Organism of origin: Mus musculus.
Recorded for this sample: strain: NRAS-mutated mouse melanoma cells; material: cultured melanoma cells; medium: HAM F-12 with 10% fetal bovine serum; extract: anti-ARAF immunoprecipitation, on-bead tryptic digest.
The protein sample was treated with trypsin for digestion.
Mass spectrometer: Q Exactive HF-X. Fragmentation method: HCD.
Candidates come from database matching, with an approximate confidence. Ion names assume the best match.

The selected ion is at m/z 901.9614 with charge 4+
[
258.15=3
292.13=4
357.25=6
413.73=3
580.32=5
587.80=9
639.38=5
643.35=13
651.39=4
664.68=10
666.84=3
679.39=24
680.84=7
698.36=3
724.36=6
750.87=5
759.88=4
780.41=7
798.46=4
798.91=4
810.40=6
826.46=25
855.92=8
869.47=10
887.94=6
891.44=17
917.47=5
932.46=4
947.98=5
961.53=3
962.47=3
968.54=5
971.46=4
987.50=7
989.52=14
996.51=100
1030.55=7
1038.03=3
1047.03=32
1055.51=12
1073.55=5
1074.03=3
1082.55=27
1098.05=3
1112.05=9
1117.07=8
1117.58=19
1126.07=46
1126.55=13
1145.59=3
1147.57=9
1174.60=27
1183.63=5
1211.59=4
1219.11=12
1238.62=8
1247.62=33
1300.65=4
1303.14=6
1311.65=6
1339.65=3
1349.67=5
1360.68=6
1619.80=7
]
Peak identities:
y3 +PIK 357.25
y7 639.38
y9 +TE 869.47
y10 +V 968.54
y12 +SQ 1183.63
b20 2+ 971.46
b22 2+ +PA 1055.51
b23 2+ +I 1112.05
b24 2+ +A 1147.57
b25 2+ +Q 1211.59
b20-H2O 2+ 962.47
Peptide call: SLDGAAAAESTDRSPRPTSAPAIAQSQVTEGPGAPIK
Assignment confidence: highly likely
Modifications: none | Formula: C151H250N46O56 | Theoretical neutral mass: 3603.8129 Da | Precursor error: +1.0 ppm | Matched intensity: 10% | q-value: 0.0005 | Stretches of unproven order: S1-A20, P21-A22, S26-Q27, T29-E30, G31-A34, P35-K37